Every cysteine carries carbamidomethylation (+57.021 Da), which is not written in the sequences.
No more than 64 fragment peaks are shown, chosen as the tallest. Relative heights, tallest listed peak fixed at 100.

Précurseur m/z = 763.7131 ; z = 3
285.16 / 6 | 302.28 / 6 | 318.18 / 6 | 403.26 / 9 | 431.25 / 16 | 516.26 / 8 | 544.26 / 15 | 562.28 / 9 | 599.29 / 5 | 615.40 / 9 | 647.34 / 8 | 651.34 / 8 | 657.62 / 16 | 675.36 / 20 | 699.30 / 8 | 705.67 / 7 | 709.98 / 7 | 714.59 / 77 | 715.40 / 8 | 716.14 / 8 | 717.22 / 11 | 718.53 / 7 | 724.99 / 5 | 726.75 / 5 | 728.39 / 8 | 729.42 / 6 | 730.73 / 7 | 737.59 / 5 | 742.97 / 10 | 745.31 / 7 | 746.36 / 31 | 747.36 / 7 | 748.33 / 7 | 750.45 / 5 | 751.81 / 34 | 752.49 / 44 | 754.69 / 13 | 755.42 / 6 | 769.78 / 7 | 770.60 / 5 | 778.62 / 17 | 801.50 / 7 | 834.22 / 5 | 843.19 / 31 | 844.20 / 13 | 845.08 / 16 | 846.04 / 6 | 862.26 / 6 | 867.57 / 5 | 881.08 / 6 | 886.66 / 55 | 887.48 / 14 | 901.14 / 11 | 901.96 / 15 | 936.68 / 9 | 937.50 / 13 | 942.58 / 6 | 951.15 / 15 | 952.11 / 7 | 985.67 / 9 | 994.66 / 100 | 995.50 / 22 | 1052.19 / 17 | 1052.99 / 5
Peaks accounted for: 994.66 (y19^2) | 714.59 (y7 or y14^2) | 886.66 (y17^2) | 843.19 (y16^2) | 1052.19 (y20^2) | 778.62 (y15^2) | 951.15 (y18^2) | 615.40 (y6) | 801.50 (y8) | 862.26 (b7) | 302.28 (b2)
Suggested sequence: WDSESEQPTLSDISVSVKPGK (prob. 99%)
Monoisotopic mass: 2288.1172 Da
Precursor error: +0.1 ppm
Backbone bonds with an ion: 9 of 20
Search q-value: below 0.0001
Protein's organism: Magallana gigas
Stretches of unproven order: P8-I13, S14-V15, S16-K21

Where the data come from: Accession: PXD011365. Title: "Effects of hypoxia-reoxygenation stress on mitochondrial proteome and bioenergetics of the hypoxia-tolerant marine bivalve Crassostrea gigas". The origin of the sample is Magallana gigas. Sample conditions: material: gill mitochondria; extract: phosphoprotein-enriched mitochondrial proteins. The protease here was trypsin. Fragment m/z values are accurate only to about 0.5.